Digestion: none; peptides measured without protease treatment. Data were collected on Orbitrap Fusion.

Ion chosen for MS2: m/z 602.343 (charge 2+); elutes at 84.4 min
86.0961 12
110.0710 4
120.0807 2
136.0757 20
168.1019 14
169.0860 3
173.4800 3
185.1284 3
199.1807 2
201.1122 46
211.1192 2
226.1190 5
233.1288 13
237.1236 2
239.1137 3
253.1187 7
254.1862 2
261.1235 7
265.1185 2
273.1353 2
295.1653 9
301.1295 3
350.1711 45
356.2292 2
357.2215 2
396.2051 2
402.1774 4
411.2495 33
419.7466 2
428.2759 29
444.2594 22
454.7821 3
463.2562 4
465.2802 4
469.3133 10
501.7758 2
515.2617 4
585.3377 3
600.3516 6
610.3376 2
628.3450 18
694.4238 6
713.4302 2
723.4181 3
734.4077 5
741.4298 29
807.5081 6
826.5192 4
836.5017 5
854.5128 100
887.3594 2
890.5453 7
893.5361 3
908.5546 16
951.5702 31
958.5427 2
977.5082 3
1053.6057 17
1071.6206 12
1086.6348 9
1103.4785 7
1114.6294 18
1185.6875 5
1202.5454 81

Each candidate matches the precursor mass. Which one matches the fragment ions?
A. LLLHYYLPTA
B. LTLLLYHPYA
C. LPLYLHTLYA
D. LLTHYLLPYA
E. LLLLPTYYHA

D fits best.

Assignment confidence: firm, 99%
Peak assignments: 253.1187 y2+ +YA, 350.1711 y3+ +P, 463.2562 y4+ +L, 977.5082 y8+, 465.2802 b4+, 628.3450 b5+ +Y, 741.4298 b6+ +L, 854.5128 b7+ +L, 951.5702 b8+ +P, 1114.6294 b9+ +Y, 610.3376 b5-H2O+, 723.4181 b6-H2O+, 836.5017 b7-H2O+, 199.1807 a2+, 600.3516 a5+, 713.4302 a6+, 826.5192 a7+, 1086.6348 a9+, 211.1192 int TH-CO, 233.1288 int PY-CO, 239.1137 int TH, 261.1235 int PY, 273.1353 int HY-CO, 301.1295 int HY, 402.1774 int THY, 515.2617 int LTHY, 86.0961 imm L/I, 110.0710 imm H, 136.0757 imm Y